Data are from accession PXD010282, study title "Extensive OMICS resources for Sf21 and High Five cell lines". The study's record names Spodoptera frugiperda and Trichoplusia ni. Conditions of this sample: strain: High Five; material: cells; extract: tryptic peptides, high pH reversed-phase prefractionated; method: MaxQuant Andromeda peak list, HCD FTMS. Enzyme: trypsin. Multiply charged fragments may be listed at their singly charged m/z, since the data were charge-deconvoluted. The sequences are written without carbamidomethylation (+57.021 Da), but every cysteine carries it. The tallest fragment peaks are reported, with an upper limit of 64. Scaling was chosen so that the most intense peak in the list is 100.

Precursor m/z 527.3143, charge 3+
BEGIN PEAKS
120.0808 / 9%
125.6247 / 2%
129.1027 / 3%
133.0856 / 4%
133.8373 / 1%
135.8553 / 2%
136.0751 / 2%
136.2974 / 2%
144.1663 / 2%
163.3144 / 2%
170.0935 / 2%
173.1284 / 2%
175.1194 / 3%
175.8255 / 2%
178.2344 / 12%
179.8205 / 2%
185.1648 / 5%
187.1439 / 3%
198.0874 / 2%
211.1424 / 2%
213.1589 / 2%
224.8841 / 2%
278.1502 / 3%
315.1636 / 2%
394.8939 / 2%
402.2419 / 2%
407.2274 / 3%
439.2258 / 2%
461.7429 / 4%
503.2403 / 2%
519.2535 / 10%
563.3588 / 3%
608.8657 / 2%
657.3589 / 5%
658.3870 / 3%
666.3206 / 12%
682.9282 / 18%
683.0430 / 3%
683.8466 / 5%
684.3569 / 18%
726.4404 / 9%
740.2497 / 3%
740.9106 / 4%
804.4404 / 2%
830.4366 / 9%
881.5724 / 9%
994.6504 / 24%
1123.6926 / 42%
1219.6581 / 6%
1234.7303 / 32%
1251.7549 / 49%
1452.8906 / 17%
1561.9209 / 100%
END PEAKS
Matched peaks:
mz,ion
175.1194,y1 +R
402.2419,y3 +VQ
881.5724,y7
994.6504,y8 +L
1123.6926,y9 +E
1251.7549,y10 +Q
682.9282,y11(2+) +L
726.4404,y12(2+) +S
1234.7303,y10-NH3
198.0874,b2-H2O
439.2258,b4-H2O
Candidates:
1. QSLQELLIRPVQR | 99%
PTMs: none
Cleavages seen: 8 of 12
Measured neutral mass: 1578.921 Da